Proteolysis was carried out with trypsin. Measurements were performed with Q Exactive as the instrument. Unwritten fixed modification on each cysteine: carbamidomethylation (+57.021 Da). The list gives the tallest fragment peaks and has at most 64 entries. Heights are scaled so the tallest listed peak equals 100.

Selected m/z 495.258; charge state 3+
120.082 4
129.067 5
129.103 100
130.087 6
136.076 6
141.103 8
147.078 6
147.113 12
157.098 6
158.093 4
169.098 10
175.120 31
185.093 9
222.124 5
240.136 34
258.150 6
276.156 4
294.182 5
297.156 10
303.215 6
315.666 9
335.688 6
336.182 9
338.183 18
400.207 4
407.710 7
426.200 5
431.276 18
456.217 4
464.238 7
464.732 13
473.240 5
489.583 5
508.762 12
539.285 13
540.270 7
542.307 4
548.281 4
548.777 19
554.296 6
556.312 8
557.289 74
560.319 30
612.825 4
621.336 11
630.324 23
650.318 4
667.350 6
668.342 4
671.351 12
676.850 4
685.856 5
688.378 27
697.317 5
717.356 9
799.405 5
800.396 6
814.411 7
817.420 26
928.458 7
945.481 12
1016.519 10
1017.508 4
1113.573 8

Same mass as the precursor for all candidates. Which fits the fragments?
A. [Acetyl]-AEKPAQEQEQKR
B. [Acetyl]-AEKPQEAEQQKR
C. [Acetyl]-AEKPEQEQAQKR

Selected: A, [Acetyl]-AEKPAQEQEQKR. Matched b and y ion counts: 16 for A, 10 for B and 9 for C.

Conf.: confident, 99%
Ions assigned: internal-PA-CO (141.10), y(1)-NH3 (158.09), internal-PA (169.10), y(1) (175.12), internal-PAQ (297.16), y(2) (303.22), y(5)-H2O^2 (335.69), y(5)-NH3^2 (336.18), y(6)-H2O^2 (400.21), internal-PAQE (426.20), y(3) (431.28), y(7)-H2O^2 (464.24), y(7)-NH3^2 (464.73), y(7)^2 (473.24), precursor-NH3^3 (489.58), y(8)^2 (508.76), b(5) (539.29), y(4)-H2O (542.31), y(9)-H2O^2 (548.28), y(9)-NH3^2 (548.78), y(9)^2 (557.29), y(4) (560.32), y(10)-NH3^2 (612.83), y(10)^2 (621.34), b(6)-NH3 (650.32), b(6) (667.35), y(5)-NH3 (671.35), y(11)-H2O^2 (676.85), y(11)^2 (685.86), y(5) (688.38), y(6)-H2O (799.41), y(6)-NH3 (800.40), y(6) (817.42), y(7)-NH3 (928.46), y(7) (945.48), y(8) (1016.52), y(9) (1113.57)